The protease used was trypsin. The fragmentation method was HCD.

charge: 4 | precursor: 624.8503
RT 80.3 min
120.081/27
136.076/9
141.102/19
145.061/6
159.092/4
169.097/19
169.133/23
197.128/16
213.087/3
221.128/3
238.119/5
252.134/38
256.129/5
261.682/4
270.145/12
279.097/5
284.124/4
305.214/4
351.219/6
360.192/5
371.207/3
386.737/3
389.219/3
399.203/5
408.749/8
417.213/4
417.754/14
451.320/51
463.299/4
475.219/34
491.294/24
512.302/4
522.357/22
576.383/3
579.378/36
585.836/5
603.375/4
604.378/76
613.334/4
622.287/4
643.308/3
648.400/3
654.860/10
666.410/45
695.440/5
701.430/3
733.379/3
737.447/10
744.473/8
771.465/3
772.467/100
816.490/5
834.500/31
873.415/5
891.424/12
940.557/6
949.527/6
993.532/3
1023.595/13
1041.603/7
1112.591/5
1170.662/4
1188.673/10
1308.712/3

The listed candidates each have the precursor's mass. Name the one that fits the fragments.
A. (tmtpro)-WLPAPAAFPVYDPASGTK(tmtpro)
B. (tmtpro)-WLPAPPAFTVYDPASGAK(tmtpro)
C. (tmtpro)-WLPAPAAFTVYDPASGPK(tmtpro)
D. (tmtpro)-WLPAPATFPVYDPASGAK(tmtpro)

Best fit: D
How many b and y ions does each candidate match? 6 for A, 14 for B, 6 for C and 19 for D.

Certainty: 0.99
Peak annotations:
Imm-F: 120.081
Imm-Y: 136.076
int. PA-CO: 141.102
int. SG: 145.061
Imm-W: 159.092
int. PA: 169.097
int. PV-CO: 169.133
int. PV: 197.128
int. DP: 213.087
int. PAS-H2O: 238.119
int. PAT-H2O: 252.134
int. PAS: 256.129
y2(2+): 261.682
int. PAT: 270.145
int. YD: 279.097
int. DPA: 284.124
cleaved tag: 305.214
int. PVY: 360.192
y6-H2O(2+): 408.749
int. PATF: 417.213
y6(2+): 417.754
y1: 451.320
a1: 463.299
int. PVYD: 475.219
b1: 491.294
y2: 522.357
a2: 576.383
y3: 579.378
b2: 604.378
int. PATFPV: 613.334
int. PVYDPA: 643.308
y4-H2O: 648.400
y10(2+): 654.860
y4: 666.410
b3: 701.430
y5: 737.447
a4: 744.473
b4: 772.467
y6-H2O: 816.490
y6: 834.500
b6: 940.557
y7: 949.527
b7-H2O: 1023.595
b7: 1041.603
y8: 1112.591
b8-H2O: 1170.662
b8: 1188.673
y10: 1308.712